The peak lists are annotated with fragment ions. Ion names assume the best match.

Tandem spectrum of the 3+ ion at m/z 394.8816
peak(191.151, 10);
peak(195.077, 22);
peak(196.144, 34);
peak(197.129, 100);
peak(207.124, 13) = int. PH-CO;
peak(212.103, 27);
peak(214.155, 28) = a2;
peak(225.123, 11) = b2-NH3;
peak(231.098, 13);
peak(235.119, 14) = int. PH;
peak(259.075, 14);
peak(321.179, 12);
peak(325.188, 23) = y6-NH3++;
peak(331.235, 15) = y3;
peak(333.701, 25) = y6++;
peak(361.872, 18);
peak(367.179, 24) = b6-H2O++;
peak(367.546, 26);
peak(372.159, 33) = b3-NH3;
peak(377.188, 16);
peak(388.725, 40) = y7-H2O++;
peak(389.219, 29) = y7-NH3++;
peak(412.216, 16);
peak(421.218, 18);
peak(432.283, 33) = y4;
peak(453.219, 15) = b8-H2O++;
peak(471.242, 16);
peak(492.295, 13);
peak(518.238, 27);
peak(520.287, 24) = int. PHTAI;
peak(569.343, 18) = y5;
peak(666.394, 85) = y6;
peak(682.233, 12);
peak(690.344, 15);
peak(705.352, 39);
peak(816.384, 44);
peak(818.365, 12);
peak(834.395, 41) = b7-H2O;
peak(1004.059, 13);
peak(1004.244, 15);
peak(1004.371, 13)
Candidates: {"QIM[Oxidation]QPHTAIK": "99%"}
Chemical formula: C51H87N15O15S
Calculated monoisotopic mass: 1181.6227 Da
Precursor error: +0.2 ppm
Cleavages seen: 4 of 9
Observed mass: 1181.623 Da
Order taken from the database: Q1-Q4, A8-K10

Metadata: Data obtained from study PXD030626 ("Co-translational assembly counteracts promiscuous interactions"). The analysed material came from Saccharomyces cerevisiae. Experimental condition: material: affinity pull-down eluate. Proteins were digested with trypsin. Spectra were acquired on Orbitrap Fusion Lumos. Fragment peaks have been charge-reduced to 1+ wherever their charge could be determined.